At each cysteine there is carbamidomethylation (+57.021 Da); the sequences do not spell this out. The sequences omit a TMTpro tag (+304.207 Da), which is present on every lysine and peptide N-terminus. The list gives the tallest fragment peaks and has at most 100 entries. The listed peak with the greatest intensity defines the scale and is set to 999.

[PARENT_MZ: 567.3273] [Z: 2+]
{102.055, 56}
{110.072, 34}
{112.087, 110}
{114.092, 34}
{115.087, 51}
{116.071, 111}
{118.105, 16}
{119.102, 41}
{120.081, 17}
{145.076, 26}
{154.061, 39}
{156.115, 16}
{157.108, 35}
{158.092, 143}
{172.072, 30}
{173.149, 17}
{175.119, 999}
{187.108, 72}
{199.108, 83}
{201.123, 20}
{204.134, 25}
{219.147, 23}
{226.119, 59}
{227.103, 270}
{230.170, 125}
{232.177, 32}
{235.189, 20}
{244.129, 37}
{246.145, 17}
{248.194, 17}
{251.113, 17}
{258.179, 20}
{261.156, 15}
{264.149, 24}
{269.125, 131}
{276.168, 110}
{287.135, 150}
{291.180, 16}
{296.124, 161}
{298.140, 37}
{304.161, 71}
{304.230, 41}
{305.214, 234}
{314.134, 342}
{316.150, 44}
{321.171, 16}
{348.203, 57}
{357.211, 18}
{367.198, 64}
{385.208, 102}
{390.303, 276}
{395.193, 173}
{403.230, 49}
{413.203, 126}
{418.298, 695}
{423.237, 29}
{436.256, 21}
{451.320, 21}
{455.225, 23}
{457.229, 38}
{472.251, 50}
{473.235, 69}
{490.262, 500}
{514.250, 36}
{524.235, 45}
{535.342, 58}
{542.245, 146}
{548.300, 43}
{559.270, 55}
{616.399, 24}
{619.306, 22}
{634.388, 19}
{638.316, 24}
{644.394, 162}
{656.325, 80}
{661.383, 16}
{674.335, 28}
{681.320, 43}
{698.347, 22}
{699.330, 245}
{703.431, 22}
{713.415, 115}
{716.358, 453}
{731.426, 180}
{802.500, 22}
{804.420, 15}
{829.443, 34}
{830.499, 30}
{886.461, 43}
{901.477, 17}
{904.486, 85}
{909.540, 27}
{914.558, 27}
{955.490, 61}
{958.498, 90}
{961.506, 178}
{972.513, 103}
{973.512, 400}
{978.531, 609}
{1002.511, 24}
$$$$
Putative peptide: LPESVER
Conf.: 0.99
Molecular formula: C43[13C]7H85N11[15N]2O16
Precursor error: -1.1 ppm
Matched intensity: 61%
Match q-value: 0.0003
Source protein: Flotillin-1 (FLOT1, O75955)
Species: Homo sapiens
Observed mass: 1132.640 Da
Order taken from the database: none
Peak annotations: immonium E = 102.055, immonium R-NH3 = 112.087, y1-H2O = 157.108, y1-NH3 = 158.092, y1 = 175.119, internal-SV = 187.108, internal-PE-CO = 199.108, internal-PE = 227.103, y2-NH3 = 287.135, internal-PES-H2O = 296.124, internal-ESV-H2O = 298.140, y2 = 304.161, intact tag = 305.214, internal-PES = 314.134, internal-ESV = 316.150, a1 = 390.303, y3 = 403.230, internal-PESV = 413.203, b1 = 418.298, y4-H2O = 472.251, y4-NH3 = 473.235, y4 = 490.262, internal-PESVE = 542.245, a3 = 616.399, y5 = 619.306, b3 = 644.394, y6-H2O = 698.347, y6-NH3 = 699.330, a4 = 703.431, b4-H2O = 713.415, y6 = 716.358, b4 = 731.426, a5 = 802.500, b5 = 830.499

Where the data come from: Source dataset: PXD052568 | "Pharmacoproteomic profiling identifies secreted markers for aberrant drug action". Taxonomy: Homo sapiens. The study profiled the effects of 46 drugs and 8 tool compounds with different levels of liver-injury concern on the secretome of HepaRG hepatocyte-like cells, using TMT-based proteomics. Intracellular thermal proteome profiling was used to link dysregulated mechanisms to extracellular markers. Sample details: strain: HepaRG. Digestion protease: trypsin.